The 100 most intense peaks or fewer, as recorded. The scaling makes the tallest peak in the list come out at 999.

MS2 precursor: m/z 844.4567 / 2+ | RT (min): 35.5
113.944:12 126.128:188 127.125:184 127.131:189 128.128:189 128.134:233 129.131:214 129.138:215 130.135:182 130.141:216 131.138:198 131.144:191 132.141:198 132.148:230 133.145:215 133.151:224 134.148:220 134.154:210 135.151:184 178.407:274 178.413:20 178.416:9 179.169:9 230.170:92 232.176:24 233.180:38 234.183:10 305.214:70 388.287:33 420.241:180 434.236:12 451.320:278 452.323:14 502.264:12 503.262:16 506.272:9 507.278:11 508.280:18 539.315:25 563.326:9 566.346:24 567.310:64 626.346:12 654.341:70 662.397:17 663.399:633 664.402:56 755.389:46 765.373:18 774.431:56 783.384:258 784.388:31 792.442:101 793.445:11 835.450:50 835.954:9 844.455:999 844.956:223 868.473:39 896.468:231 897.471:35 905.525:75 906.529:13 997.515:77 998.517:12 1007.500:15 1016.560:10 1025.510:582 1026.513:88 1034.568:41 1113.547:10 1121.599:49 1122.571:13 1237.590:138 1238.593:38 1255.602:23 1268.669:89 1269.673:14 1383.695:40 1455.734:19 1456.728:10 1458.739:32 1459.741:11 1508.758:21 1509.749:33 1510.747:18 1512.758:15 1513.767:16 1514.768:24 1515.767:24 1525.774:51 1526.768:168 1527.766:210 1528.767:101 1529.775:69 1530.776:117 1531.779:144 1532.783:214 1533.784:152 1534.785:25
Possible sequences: {"(tmtpro)-DFSELEPDK(tmtpro)": "99%"}
Modified residues: a TMTpro tag on the N-terminus and a TMTpro tag on K9; Chemical formula: C63[13C]14H120N12[15N]4O25; Protein: Glycogen phosphorylase, liver form (PYGL, P06737); Species: Homo sapiens; Observed mass: 1686.899 Da; Residues whose order the peaks leave open: none
Annotated peaks:
844.455  parent(2+)
663.399  y3
1025.510  b6
451.320  y1
783.384  b4
128.134  reporter ion
896.468  b5
132.148  reporter ion
133.151  reporter ion
844.956  parent(2+) iso1
134.148  reporter ion
130.141  reporter ion
129.138  reporter ion
133.145  reporter ion
129.131  reporter ion
134.154  reporter ion
131.138  reporter ion
132.141  reporter ion
131.144  reporter ion
127.131  reporter ion
128.128  reporter ion
126.128  reporter ion
127.125  reporter ion
135.151  reporter ion
130.135  reporter ion
420.241  b1
1237.590  b8
792.442  y4
1268.669  y8
1026.513  b6 iso1
997.515  a6
905.525  y5
654.341  b3
305.214  cleaved tag
567.310  b2
664.402  y3 iso1
774.431  y4-18
835.450  parent-18(2+)
1121.599  y7
755.389  a4
1034.568  y6
868.473  a5
1238.593  b8 iso1
897.471  b5 iso1
784.388  b4 iso1
539.315  a2
566.346  y2
765.373  b4-18
1007.500  b6-18
452.323  y1 iso1
1269.673  y8 iso1
1122.571  b7
906.529  y5 iso1
626.346  a3
998.517  a6 iso1
793.445  y4 iso1
1016.560  y6-18
835.954  parent-18(2+) iso1

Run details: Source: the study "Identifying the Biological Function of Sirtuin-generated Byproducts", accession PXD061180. Source organism: Homo sapiens. The sample: strain: HCT116; material: cell lysate; extract: soluble fraction after 48-58 °C heat gradient; multiplexed treatments: water control, O-acetyl-ADP-ribose, ADP-ribose, nicotinamide, NAD, AMP (1 mM each). Proteins were proteolysed with trypsin. The instrument in this experiment was Orbitrap Fusion Lumos; ions were fragmented by HCD.